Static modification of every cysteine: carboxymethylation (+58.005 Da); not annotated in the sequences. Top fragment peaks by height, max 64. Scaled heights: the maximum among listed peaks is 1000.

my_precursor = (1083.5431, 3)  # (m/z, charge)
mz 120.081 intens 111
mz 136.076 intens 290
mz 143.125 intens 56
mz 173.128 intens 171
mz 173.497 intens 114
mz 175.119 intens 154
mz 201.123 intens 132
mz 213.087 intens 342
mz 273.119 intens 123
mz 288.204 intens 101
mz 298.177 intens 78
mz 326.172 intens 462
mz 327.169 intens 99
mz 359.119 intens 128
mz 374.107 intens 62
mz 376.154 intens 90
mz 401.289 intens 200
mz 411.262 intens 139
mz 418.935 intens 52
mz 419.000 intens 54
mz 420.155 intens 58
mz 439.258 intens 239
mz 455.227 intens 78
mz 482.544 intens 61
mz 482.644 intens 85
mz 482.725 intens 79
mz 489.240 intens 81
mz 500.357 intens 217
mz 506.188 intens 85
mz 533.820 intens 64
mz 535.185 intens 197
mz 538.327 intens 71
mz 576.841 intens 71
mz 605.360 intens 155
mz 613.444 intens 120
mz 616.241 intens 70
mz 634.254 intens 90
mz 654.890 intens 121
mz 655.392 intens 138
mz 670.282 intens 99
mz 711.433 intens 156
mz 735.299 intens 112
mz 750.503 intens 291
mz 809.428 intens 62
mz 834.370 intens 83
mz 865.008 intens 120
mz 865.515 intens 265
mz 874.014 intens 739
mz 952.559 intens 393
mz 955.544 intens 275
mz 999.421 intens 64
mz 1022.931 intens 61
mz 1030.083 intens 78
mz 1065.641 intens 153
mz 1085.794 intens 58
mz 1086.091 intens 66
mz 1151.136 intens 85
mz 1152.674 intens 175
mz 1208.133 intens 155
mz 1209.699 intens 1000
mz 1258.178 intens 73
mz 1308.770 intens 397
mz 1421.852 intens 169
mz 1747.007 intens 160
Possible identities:
#1 SLSGQM[Oxidation]DVDENFYPDLLVGSLSDHIVLLR: 99%
Explained intensity: 79%
Measured neutral mass: 3247.607 Da
Residues whose order the peaks leave open: S1-L2, S3-D7, D9-E10, N11-F12, P14-L16, S22-D23
Peak annotations:
y1: 175.12
y2: 288.20
y3: 401.29
y4: 500.36
y5: 613.44
y6: 750.50
y8: 952.56
y9: 1065.64
y10: 1152.67
y10^2: 576.84
y11: 1209.70
y11^2: 605.36
y12: 1308.77
y12^2: 654.89
y13: 1421.85
y13^2: 711.43
y16: 1747.01
y16^2: 874.01
y17^2: 955.54
y19^2: 1086.09
y21^2: 1208.13
b2: 201.12
b7: 735.30
b8: 834.37
y16-H2O^2: 865.01
b4-H2O: 327.17
b5-H2O: 455.23
a2: 173.13
internal PD: 213.09
internal SGQ: 273.12
internal PDL: 326.17
internal DEN: 359.12
internal SGQM[Oxidation]: 420.16
internal PDLL: 439.26
internal DENF: 506.19
internal PDLLV: 538.33
Imm-F: 120.08
Imm-Y: 136.08
y12^2 isotope: 655.39

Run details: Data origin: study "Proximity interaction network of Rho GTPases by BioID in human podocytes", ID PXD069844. The sample is from Homo sapiens. Recorded for this sample: material: immortalized podocytes, streptavidin pulldown. The peptides result from digestion with trypsin. MS used: Orbitrap Fusion.